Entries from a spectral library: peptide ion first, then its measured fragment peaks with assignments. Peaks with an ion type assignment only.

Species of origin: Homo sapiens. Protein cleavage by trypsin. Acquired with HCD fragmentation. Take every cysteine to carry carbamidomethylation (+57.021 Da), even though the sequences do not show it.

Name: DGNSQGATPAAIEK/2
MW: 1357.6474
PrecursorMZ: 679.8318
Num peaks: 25
101.071 267 imm(Q)
102.055 250 imm(E)
129.102 627 y1-H2O
130.086 250 y1-NH3
145.060 230 a2
147.113 593 y1
173.055 355 b2
240.134 332 PAA internal
258.144 290 y2-H2O
269.088 275 b3-H2O
276.155 320 y2
287.099 449 b3
341.180 118 ATPA internal
353.216 198 PAAI internal
356.118 230 b4-H2O
374.130 421 b4
389.237 215 y3
460.274 239 y4
485.162 101 b5-NH3
628.366 999 y6
729.407 325 y7
800.443 170 y8
857.474 850 y9
968.500 154 y10-NH3
1072.556 119 y11
Confidence: confident, 99%

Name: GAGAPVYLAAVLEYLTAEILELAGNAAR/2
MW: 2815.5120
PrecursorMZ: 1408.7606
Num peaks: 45
197.128 287 PV internal
229.129 118 y2-NH3
257.124 141 b4
317.192 115 y3
325.186 127 GAPV internal
360.191 591 PVY internal
419.228 86 YLAA internal
425.250 95 a6
431.231 123 y4
453.244 221 b6
473.274 407 PVYL internal
488.254 348 y5
544.312 362 PVYLA internal
559.292 348 y6
588.311 97 a7
615.349 442 PVYLAA internal
616.304 173 b7
672.374 507 y7
701.395 92 a8
729.390 232 b8
772.429 110 a9
782.415 94 b9-H2O
800.427 225 b9
801.424 311 y8
853.455 95 b10-H2O
871.463 147 b10
914.508 272 y9
970.540 94 b11
1027.583 219 y10
1028.593 223 y10 13C
1156.626 246 y11
1227.665 281 y12
1328.712 554 y13
1329.713 571 y13 13C
1441.792 310 y14
1442.795 432 y14 13C
1604.857 342 y15
1605.859 620 y15 13C
1733.906 392 y16
1734.904 607 y16 13C
1846.990 474 y17
1847.989 999 y17 13C
1946.042 147 y18
2017.092 180 y19
2088.125 118 y20
Confidence: confident, 99%

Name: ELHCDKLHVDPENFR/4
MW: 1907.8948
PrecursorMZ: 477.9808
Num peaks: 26
158.092 177 y1-NH3
175.119 652 y1
199.108 128 PE-CO internal
215.139 448 a2
227.102 111 PE internal
237.135 81 HV internal
251.150 156 LH internal
305.161 84 y2-NH3
322.187 333 y2
331.666 200 y5++
352.160 117 HVD internal
362.182 351 b3-H2O
380.191 112 b3
419.203 172 y3-NH3
436.230 902 y3
465.246 89 LHVD internal
508.242 370 b8-H2O++
517.245 104 b8++
547.261 251 y4-H2O
565.273 319 y4
615.290 261 b10-H2O++
624.294 88 b10++
637.240 109 b5-H2O
645.299 157 y5-NH3
662.325 999 y5
777.349 87 y6
Confidence: confident, 99%